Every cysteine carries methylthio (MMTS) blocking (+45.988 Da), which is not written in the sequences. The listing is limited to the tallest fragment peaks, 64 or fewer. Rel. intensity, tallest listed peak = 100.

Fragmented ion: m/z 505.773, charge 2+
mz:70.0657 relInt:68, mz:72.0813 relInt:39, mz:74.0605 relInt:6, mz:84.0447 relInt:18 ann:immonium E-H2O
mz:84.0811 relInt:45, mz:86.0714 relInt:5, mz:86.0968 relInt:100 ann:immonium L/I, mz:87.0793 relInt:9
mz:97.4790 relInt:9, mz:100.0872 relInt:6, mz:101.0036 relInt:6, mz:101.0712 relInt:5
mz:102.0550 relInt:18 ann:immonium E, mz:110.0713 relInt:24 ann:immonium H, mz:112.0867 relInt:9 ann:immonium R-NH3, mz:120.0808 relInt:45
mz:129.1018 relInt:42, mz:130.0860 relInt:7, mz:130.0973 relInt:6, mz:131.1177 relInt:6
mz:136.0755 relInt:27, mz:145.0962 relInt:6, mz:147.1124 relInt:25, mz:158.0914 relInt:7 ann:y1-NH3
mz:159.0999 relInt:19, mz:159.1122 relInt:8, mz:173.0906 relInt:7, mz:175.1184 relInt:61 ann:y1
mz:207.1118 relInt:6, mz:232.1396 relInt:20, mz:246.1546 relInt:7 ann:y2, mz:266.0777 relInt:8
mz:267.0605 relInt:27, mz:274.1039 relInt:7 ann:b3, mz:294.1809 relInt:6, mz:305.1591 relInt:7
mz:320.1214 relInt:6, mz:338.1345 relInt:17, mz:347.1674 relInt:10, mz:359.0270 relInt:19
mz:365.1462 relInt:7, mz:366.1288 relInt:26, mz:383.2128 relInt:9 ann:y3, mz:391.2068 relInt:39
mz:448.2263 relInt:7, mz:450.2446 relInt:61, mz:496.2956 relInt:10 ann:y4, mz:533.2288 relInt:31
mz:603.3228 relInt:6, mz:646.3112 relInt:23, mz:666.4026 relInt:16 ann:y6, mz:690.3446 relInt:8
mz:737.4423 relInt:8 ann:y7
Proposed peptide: SGEAGILHAR
Assignment confidence: 99%
Modified residues: none | Formula: C42H71N15O14 | Intensity explained: 29% | Cleavages seen: 6 of 9 | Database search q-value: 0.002 | From protein: Actin-regulating kinase PRK1 (PRK1, P40494) | Order not fixed by the main ion series: S1-E3, G5-I6

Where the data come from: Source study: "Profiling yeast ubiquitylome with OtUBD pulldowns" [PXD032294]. The sample analysed here came from Saccharomyces cerevisiae. The sample: material: whole cell lysate, affinity pulldown eluate; medium: YPD; time: mid-exponential phase. Proteolysis: trypsin. Tandem mass spectra were obtained on Q Exactive.